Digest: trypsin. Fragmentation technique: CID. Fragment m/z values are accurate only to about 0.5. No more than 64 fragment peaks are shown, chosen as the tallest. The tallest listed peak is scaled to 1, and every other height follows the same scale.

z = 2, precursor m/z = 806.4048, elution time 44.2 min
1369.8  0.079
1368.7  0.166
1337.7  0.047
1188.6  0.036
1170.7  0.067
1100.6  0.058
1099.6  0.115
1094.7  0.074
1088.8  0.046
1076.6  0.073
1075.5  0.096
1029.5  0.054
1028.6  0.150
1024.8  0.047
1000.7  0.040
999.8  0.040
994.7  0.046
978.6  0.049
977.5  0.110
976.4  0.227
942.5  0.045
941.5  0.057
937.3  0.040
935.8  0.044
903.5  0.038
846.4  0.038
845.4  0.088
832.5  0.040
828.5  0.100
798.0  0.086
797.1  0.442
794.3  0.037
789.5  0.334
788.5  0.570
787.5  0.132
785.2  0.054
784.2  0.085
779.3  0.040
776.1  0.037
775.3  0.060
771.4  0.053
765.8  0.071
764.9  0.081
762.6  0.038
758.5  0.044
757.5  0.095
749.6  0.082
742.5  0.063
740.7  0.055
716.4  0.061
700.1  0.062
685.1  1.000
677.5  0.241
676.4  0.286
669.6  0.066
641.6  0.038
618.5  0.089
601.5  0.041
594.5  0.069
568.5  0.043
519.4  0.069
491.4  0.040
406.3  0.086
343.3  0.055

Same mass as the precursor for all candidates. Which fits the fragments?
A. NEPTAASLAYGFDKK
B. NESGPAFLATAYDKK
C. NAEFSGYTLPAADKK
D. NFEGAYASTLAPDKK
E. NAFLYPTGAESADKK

Final answer: A, NEPTAASLAYGFDKK. Totals of matched b and y ions: 13 for A, 5 for B, 3 for C, 4 for D and 4 for E.

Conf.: 0.99
Peak identities:
685.1 y(13)++
797.1 parent-H2O++
1368.7 y(13)
1028.6 y(9)
1099.6 y(10)
828.5 y(7)
1075.5 b(11)
757.5 y(6)
749.6 y(14)++
1369.8 y(13) iso1
1076.6 b(11) iso1
519.4 y(4)-H2O
594.5 y(5)
1170.7 y(11)
1100.6 y(10) iso1
941.5 y(8)
1029.5 y(9) iso1
1337.7 b(13)
758.5 y(6) iso1